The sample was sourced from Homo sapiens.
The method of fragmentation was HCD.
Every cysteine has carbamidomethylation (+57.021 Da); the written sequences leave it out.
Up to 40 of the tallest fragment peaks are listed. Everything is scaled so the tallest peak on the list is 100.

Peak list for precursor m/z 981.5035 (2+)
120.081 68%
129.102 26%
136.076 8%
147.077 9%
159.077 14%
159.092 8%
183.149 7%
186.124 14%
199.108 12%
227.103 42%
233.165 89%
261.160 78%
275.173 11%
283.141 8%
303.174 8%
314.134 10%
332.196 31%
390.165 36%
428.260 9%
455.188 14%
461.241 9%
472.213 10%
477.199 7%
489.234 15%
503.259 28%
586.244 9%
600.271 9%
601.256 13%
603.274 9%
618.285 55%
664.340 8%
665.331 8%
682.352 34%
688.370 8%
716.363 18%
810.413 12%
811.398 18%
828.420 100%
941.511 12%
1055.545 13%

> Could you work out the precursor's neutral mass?
1960.992 Da = 2 × (m/z − 1.00728).

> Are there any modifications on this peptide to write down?
Yes. Modification(s): deamidation on N13.

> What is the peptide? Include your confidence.
FLASPEYVNLPIN(deam)GNGKQ
Match probability: 0.90
Next best: FLASPEYVNLPINGN(deam)GKQ (0.10)
The doubt is over which residue is modified.

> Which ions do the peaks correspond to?
imm(F) = 120.081; imm(Y) = 136.076; y1+ = 147.077; int(AS) = 159.077; int(GK) = 186.124; int(PE-CO) = 199.108; int(PE) = 227.103; a2+ = 233.165; b2+ = 261.160; y2+ = 275.173; int(SPE) = 314.134; b3+ = 332.196; int(PEY) = 390.165; int(SPEY) = 477.199; int(PEYV) = 489.234; y5+ = 503.259; y6-NH3+ = 601.256; int(PEYVN) = 603.274; y6+ = 618.285; int(PEYVNL) = 716.363; y8-NH3+ = 811.398; y8+ = 828.420; y9+ = 941.511; y10+ = 1055.545

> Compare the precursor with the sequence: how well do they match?
Expected m/z 981.5020; deviation +1.5 ppm.